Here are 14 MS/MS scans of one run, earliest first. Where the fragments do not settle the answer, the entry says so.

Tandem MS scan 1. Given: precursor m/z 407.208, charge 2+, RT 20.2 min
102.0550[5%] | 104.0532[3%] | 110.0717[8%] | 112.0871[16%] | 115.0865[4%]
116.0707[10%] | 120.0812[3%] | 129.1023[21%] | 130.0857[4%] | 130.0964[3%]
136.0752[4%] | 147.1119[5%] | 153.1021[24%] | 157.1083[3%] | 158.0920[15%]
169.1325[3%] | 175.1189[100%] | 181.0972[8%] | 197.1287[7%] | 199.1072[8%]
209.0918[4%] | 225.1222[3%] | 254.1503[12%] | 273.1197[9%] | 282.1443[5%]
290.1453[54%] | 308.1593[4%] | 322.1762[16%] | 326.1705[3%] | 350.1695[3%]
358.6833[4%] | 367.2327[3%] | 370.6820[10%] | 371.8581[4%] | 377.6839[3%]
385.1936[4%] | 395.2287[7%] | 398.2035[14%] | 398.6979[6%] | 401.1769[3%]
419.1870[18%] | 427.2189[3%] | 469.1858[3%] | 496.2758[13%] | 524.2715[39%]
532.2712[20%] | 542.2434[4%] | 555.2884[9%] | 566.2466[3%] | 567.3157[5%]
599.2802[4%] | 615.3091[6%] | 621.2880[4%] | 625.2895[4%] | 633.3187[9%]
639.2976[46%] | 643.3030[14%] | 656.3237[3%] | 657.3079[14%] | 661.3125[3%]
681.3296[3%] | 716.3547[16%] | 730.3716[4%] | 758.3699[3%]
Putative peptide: unidentified

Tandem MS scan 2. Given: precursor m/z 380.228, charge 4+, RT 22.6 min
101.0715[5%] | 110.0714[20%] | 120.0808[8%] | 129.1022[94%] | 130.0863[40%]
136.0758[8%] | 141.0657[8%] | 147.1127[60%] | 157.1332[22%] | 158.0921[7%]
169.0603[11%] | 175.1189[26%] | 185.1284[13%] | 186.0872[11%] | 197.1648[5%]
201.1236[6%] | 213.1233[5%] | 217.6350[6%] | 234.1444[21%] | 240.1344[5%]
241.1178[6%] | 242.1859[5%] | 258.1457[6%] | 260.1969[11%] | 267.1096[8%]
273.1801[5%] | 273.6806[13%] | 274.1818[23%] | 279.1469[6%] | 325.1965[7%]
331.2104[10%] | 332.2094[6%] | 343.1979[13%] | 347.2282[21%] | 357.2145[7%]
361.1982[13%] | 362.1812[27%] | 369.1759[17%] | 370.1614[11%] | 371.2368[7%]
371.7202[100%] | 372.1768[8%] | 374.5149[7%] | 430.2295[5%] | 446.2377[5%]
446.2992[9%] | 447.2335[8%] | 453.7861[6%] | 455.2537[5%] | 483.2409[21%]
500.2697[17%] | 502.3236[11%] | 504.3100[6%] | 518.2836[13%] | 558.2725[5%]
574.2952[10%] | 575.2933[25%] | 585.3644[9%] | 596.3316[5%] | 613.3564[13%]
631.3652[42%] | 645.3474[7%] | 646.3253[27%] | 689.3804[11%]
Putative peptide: not identified

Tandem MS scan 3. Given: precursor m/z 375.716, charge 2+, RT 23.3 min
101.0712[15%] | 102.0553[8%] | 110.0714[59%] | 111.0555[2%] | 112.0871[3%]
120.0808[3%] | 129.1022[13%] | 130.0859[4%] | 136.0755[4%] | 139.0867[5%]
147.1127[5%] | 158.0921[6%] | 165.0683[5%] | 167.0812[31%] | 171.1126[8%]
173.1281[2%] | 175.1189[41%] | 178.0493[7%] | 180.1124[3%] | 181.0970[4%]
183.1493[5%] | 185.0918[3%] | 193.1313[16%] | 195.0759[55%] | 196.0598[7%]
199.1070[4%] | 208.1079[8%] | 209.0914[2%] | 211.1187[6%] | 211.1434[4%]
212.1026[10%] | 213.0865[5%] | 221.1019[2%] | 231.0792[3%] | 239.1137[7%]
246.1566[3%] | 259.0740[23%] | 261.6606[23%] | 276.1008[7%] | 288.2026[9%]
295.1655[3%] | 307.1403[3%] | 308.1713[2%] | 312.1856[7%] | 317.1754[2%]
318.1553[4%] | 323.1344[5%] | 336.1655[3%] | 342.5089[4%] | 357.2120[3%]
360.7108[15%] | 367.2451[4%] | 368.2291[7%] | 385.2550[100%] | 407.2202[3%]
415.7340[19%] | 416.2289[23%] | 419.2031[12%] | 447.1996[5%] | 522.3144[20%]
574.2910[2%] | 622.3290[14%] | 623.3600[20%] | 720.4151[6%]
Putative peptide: no reliable match

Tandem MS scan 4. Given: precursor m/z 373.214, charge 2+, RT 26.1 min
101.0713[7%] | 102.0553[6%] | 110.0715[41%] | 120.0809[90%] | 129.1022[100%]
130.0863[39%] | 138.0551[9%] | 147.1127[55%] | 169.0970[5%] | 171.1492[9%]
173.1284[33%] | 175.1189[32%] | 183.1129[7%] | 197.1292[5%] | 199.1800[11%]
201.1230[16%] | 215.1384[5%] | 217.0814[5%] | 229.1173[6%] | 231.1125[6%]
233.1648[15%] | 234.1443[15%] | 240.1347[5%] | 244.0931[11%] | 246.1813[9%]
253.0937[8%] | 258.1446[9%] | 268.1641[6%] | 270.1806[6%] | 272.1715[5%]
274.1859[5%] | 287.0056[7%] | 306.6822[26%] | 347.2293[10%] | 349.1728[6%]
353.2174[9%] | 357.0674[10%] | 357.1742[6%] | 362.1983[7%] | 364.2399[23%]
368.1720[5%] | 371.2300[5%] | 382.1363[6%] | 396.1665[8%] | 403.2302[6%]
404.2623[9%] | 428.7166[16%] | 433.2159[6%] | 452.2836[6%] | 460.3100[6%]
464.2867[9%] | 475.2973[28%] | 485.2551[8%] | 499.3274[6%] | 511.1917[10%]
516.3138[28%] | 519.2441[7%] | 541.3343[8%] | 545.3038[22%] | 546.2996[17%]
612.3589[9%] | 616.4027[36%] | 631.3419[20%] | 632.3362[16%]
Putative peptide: unknown

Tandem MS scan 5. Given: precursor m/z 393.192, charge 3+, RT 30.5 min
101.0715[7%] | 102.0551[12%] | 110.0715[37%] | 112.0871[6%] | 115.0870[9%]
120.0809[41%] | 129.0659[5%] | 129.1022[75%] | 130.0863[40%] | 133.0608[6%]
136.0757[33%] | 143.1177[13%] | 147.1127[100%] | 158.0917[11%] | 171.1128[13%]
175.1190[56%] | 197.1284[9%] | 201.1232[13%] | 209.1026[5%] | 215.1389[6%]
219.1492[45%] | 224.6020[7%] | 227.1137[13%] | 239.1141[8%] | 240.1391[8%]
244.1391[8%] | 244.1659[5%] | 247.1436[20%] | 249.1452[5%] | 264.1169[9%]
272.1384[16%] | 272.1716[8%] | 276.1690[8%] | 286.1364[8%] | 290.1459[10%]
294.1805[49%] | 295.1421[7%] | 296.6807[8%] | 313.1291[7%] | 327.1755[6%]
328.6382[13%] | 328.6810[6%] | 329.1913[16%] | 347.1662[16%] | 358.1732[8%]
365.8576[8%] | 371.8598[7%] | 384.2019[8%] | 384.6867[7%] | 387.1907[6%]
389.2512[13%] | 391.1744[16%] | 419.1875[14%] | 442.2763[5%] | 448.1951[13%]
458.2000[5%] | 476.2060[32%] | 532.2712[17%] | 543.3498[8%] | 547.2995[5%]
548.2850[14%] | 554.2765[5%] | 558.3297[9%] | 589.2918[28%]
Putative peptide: unidentified

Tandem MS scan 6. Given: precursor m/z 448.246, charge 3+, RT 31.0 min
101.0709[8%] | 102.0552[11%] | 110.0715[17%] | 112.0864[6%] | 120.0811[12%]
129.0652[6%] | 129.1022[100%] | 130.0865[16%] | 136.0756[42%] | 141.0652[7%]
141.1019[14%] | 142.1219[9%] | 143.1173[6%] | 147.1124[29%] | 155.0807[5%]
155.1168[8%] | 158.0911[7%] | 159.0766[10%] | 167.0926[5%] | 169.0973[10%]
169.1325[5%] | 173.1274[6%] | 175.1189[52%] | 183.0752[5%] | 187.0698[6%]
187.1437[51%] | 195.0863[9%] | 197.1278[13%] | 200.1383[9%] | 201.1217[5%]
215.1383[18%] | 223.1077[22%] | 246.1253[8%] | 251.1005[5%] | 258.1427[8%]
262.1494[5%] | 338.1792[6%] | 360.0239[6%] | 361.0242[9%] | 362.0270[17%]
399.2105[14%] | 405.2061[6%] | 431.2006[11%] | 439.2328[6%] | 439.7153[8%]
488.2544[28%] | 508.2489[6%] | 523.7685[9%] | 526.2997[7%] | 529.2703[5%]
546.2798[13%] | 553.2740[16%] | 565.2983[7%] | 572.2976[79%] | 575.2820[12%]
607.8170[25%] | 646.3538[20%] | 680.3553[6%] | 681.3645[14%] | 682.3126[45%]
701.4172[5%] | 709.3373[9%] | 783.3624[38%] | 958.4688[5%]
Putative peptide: KAPAPFRPSSER
ID confidence: probable
Not ruled out: none in contention
Calculated monoisotopic mass: 1341.7153 Da; Cleavages seen: 6 of 11; Source protein: 182 kDa tankyrase-1-binding protein (Tnks1bp1, P58871); Location: 144-155
Identified fragments:
102.0552	imm(E)
112.0864	imm(R-NH3)
120.0811	imm(F)
158.0911	y1-NH3
175.1189	y1
200.1383	b2
488.2544	y8^2+
523.7685	y9^2+
572.2976	y10^2+
575.2820	y5
607.8170	y11^2+
958.4688	y8-NH3

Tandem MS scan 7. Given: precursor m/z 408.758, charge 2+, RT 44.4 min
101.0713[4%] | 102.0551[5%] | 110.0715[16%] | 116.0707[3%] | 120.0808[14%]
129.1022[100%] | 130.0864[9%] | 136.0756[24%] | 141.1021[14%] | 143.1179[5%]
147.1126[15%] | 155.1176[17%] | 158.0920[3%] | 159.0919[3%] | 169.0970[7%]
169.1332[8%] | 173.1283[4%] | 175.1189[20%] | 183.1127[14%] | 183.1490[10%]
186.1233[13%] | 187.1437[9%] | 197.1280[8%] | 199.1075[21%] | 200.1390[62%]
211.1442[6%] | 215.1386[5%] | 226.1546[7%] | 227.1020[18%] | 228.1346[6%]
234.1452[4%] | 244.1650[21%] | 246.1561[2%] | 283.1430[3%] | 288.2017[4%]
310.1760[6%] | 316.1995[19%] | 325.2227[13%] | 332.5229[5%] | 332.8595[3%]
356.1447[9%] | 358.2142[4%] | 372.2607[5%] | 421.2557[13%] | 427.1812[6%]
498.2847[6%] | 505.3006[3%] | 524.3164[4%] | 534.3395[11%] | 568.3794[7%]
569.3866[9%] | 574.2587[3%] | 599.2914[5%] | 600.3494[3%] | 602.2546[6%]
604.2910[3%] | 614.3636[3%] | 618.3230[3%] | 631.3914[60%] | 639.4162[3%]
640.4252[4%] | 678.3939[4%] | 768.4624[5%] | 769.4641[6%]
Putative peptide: GKPLFVR
ID confidence: possible
Not ruled out: none in contention
Identified fragments:
120.0808	imm(F)
158.0920	y1-NH3
169.0970	b2-NH3
175.1189	y1
186.1233	b2
316.1995	y5^2+
358.2142	internal PLF
421.2557	y3
534.3395	y4
614.3636	y5-NH3
631.3914	y5

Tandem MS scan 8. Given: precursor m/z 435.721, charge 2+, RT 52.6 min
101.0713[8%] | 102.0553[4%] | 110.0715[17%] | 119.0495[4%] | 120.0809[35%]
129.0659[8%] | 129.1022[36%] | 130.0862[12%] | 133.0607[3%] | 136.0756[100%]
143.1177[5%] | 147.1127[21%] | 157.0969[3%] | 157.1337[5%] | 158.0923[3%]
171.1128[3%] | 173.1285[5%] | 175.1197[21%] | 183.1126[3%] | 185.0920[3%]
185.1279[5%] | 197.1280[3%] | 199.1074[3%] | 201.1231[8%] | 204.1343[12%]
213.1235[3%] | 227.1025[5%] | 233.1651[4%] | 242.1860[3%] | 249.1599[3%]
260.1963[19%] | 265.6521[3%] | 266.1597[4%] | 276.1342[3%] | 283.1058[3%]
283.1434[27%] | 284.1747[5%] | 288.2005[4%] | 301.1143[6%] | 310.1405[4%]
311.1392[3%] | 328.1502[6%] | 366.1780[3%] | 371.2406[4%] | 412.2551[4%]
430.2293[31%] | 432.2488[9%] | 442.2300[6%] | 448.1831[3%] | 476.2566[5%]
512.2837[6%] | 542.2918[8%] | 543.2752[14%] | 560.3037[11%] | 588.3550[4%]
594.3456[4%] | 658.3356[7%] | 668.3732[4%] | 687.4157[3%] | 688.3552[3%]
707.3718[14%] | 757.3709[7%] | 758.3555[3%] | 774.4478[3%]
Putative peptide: YFQGDLK
ID confidence: probable
Not ruled out: none in contention
Calculated monoisotopic mass: 869.4283 Da; Cleavages seen: 5 of 6
Identified fragments:
101.0713	imm(Q)
120.0809	imm(F)
129.1022	y1-H2O
130.0862	y1-NH3
136.0756	imm(Y)
147.1127	y1
242.1860	y2-H2O
260.1963	y2
276.1342	internal FQ
283.1434	a2
301.1143	internal QGD
311.1392	b2
432.2488	y4
448.1831	internal FQGD
542.2918	y5-H2O
543.2752	y5-NH3
560.3037	y5
707.3718	y6

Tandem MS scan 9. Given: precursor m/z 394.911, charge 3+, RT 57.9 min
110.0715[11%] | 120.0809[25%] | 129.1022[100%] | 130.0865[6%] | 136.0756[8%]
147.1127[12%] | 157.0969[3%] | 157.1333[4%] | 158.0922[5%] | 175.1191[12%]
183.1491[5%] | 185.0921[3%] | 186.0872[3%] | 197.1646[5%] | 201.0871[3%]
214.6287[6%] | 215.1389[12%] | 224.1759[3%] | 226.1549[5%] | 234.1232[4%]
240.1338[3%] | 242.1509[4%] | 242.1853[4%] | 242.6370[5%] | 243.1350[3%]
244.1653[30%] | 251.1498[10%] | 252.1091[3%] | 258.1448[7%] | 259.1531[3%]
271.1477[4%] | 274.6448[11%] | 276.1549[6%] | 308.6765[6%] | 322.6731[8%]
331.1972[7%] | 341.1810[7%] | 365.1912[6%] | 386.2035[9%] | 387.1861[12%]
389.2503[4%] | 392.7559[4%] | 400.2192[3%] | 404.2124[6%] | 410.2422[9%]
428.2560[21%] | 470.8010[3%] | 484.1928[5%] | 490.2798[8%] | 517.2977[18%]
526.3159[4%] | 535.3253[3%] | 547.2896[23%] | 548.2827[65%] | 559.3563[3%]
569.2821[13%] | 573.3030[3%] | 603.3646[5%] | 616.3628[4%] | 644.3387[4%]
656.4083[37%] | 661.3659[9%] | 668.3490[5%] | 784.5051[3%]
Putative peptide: no peptide assigned

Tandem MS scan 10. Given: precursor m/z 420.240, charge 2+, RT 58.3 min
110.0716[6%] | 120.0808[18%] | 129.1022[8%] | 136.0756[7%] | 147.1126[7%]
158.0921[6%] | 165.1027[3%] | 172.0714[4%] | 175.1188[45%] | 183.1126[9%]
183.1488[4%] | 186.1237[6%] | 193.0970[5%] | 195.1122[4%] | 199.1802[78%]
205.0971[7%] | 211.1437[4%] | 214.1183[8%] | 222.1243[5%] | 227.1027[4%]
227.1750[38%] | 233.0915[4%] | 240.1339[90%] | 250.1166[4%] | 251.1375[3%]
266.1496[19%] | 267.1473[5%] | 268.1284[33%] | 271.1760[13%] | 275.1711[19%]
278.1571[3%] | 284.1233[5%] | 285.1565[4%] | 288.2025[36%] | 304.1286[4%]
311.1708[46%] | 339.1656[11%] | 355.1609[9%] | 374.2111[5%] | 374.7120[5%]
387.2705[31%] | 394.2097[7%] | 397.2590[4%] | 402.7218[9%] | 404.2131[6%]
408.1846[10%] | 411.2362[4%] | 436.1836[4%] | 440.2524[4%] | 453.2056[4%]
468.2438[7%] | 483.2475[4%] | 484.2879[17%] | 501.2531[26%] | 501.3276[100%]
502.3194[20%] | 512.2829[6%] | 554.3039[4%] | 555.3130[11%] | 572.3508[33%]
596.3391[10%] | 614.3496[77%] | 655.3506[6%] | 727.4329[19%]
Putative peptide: unidentified

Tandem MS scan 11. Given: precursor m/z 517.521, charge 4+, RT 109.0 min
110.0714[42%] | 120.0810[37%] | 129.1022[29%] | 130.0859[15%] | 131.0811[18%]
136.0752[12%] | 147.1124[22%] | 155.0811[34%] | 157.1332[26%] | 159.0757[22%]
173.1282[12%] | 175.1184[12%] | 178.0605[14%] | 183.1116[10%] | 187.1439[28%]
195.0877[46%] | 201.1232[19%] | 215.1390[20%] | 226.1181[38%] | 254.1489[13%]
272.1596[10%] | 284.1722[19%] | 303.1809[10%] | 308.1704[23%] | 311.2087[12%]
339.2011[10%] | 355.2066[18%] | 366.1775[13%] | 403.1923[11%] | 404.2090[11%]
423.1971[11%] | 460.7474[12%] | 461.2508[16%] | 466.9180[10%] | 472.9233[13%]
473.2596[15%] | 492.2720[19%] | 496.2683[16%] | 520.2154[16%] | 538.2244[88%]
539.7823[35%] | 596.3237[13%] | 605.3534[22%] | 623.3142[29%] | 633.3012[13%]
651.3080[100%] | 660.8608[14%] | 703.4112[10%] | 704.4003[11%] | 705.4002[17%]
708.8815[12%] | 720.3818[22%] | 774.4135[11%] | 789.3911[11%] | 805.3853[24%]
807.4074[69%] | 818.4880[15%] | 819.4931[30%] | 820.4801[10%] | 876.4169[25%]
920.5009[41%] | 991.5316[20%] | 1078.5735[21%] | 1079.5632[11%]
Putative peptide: unknown

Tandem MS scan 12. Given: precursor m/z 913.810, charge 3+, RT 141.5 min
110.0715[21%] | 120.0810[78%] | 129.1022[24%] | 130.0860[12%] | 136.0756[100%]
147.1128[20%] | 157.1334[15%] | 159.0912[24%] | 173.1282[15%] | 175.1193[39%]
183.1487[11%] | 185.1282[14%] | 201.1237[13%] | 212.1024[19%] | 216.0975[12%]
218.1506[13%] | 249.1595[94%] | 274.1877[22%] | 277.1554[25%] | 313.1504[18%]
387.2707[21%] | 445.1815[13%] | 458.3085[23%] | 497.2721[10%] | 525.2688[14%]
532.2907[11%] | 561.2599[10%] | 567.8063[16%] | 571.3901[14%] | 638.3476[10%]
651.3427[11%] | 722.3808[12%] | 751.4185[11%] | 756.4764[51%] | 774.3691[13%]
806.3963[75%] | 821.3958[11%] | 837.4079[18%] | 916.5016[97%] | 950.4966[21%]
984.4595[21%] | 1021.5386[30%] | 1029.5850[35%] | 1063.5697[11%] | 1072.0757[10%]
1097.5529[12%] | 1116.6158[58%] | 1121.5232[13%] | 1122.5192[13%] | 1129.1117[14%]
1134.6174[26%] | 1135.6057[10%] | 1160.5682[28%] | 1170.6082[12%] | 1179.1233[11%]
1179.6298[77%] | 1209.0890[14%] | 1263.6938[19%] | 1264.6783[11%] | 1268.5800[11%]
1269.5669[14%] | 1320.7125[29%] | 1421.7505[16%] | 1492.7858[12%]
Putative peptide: no confident match

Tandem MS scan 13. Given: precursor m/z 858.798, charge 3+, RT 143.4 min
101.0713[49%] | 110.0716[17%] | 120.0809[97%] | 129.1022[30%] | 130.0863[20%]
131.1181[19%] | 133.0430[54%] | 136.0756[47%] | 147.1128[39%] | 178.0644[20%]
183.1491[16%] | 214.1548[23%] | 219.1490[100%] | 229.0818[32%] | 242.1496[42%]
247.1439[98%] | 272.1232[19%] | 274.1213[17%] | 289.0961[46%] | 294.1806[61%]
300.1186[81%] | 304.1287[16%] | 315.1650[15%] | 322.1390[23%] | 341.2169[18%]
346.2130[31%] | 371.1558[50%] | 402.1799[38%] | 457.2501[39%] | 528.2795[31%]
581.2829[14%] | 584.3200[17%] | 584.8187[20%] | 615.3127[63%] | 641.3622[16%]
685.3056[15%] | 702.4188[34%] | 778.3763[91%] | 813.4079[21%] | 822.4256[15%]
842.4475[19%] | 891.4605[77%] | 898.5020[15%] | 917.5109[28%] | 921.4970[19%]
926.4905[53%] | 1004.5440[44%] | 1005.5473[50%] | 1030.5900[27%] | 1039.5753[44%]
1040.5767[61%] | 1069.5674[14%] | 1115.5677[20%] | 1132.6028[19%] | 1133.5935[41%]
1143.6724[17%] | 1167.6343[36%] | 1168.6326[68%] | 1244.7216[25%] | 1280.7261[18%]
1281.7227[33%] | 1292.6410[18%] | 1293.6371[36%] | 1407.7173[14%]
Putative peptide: unassigned
Several fragments fit a peptide of similar m/z: VFVLC(cam)HGLLQLC(cam)QLLYSAYFK, charge 3, m/z 858.12; its peaks: y1 147.1128, b2 247.1439, y2 294.1806, b3 346.2130, y4 528.2795, y5 615.3127, y6 778.3763, b7 813.4079, y7 891.4605, b8 926.4905, y8 1004.5440, b9 1039.5753, y9 1132.6028, b10 1167.6343, b11 1280.7261, y10 1292.6410

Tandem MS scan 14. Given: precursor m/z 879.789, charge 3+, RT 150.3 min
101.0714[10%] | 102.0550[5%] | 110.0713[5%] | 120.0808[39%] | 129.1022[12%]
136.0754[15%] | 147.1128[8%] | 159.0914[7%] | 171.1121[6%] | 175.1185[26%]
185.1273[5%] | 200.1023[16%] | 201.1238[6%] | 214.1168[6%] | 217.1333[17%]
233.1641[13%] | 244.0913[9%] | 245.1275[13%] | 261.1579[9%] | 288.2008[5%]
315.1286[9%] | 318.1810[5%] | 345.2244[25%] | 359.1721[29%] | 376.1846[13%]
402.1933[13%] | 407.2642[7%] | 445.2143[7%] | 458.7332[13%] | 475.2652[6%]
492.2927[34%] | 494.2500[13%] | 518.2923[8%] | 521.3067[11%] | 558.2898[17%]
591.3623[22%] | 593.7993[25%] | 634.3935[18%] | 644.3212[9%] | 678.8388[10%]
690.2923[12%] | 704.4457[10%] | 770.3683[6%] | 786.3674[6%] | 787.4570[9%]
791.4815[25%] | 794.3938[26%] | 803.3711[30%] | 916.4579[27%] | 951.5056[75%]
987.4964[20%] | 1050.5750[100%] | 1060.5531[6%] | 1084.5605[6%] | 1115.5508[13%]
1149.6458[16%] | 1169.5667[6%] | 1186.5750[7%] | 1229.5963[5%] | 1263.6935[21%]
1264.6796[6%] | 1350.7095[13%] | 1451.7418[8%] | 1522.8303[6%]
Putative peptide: no peptide assigned

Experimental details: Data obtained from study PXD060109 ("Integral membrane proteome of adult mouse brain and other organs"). The sample was taken from Mus musculus. Conditions of this sample: genotype: wild type; material: lung; extract: integral membrane fraction (carbonate-extracted); time: adult. Digestion protease: trypsin.